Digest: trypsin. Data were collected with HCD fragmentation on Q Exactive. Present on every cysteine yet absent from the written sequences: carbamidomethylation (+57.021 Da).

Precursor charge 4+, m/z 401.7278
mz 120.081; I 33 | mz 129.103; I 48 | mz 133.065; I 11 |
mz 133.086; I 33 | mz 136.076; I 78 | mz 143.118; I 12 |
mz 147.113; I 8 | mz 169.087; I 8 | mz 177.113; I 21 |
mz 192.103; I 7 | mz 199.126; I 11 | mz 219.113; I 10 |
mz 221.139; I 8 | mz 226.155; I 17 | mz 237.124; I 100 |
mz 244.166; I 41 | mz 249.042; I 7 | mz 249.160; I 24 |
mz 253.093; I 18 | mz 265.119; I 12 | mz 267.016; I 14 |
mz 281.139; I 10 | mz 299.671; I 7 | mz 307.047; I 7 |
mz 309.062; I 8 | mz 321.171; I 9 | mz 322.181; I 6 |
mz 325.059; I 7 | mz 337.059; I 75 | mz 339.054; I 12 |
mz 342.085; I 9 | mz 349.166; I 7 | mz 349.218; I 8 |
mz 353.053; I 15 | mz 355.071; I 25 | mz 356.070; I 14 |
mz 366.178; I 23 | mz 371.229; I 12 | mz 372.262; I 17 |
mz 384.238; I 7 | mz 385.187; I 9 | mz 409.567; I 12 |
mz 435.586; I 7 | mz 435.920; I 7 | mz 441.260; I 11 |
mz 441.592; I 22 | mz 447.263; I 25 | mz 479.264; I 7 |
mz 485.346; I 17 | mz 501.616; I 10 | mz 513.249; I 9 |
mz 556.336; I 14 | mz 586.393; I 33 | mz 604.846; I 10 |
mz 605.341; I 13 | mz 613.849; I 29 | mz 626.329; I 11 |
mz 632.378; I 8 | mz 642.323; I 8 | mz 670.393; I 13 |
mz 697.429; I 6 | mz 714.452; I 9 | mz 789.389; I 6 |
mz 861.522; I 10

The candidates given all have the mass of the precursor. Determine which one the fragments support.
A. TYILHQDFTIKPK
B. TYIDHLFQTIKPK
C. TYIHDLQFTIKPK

B
Matched b and y ions by option: 11 for A, 15 for B and 12 for C.

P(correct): 99%
Ion assignments: y1 at 147.113; y2 at 244.166; y3 at 372.262; y4 at 485.346; y5 at 586.393; y6 at 714.452; y7 at 861.522; y9++ at 556.336; y9+++ at 371.229; y10++ at 613.849; y10+++ at 409.567; y11++ at 670.393; y11+++ at 447.263; y12+++ at 501.616; b2 at 265.119; y1-H2O at 129.103; y2-H2O at 226.155; y6-NH3 at 697.429; y6-NH3++ at 349.218; y10-H2O++ at 604.846; y10-NH3++ at 605.341; a2 at 237.124; DH internal at 253.093; IDH internal at 366.178; IDHL internal at 479.264; DHLF internal at 513.249; imm. F at 120.081; imm. Y at 136.076